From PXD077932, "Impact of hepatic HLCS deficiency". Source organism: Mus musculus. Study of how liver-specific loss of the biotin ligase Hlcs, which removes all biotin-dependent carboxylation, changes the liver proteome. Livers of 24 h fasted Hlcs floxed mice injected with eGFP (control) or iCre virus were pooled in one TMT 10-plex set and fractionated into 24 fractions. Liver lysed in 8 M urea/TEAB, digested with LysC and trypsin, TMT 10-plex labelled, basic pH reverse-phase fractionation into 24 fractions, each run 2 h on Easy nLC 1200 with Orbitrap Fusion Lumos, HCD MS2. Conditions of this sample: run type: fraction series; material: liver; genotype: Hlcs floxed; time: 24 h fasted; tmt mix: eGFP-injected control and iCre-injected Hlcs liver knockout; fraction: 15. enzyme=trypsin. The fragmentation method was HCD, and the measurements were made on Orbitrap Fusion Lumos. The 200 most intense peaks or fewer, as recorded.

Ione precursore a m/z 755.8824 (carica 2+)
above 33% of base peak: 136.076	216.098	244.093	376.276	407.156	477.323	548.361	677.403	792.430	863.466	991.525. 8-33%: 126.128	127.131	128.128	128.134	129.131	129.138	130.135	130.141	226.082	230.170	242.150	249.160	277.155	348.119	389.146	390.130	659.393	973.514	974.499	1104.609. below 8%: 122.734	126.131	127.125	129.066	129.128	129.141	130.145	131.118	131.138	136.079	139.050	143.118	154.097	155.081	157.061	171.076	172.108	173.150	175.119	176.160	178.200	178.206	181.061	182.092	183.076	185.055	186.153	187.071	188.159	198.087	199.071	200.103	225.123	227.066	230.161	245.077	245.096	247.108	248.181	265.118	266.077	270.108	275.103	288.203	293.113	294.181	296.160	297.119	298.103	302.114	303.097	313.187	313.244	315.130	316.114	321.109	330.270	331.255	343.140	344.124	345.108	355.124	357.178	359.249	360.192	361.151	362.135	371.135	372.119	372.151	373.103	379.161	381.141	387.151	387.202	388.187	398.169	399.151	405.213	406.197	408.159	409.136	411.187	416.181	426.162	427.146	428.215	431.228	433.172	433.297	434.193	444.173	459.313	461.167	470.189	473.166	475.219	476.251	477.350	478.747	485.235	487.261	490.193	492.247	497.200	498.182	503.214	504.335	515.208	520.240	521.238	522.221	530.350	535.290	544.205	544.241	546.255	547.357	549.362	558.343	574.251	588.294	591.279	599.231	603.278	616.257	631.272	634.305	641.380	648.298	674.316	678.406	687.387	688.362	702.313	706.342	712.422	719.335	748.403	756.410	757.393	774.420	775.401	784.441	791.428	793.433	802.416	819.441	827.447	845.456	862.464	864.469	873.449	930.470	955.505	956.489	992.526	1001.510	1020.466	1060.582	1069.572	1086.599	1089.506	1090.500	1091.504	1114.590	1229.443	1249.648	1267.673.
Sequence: NEYLQADEATK[TMT6plex]
Confidence: very high
Calculated mass: 1509.7514 Da
Intensity explained: 85%
Backbone bonds with an ion: 9 of 10
Protein match: E3 ubiquitin-protein ligase RNF14 (Rnf14, Q9JI90)
Neutral mass: 1509.750 Da
Annotated peaks: b3 407.16, y6 863.47, b2 244.09, y5 792.43, y2 477.32, imm(Y) 136.08, y4 677.40, y3 548.36, y7 991.53, y1 376.28, a2 216.10, y7-NH3 974.50, cleaved tag 230.17, y8 1104.61, reporter 126.13, reporter 130.14, reporter 130.14, b2-H2O 226.08, reporter 129.14, y4-H2O 659.39, int YL-CO 249.16, y7-H2O 973.51, reporter 128.13, b3-NH3 390.13, reporter 128.13, reporter 127.13, reporter 129.13, b3-H2O 389.15, int LQ 242.15, int YL 277.16, y6-H2O 845.46, reporter 131.14, reporter 127.13, b4 520.24, y5-H2O 774.42, y9 1267.67, int ADE-H2O 298.10, int DE 245.08, int ADE 316.11, y7-H2O++ 487.26, int QAD 315.13, b2-NH3 227.07, int EY-CO 265.12, int EYL-H2O 388.19, int EY-H2O 275.10, int YLQ 405.21, a3 379.16, int EY 293.11, y3-H2O 530.35, int QA 200.10, y8-H2O 1086.60, int LQA 313.19, y2-H2O 459.31, y5-NH3 775.40, y6 M+1 864.47, int QA-CO 172.11, int YLQA 476.25, y7 M+1 992.53, int ADEA 387.15, y5 M+1 793.43, b3 M+1 408.16, b5 648.30, b6 719.34, int QADE 444.17, int AD 187.07, reporter 130.15, y4 M+1 678.41, int LQAD 428.22, y1-NH3 359.25, b4-NH3 503.21, a4 492.25, reporter 129.14, reporter 126.13, y3 M+1 549.36, b6-NH3 702.31, b2 M+1 245.10, b5-NH3 631.27, int EYL 406.20, reporter 129.13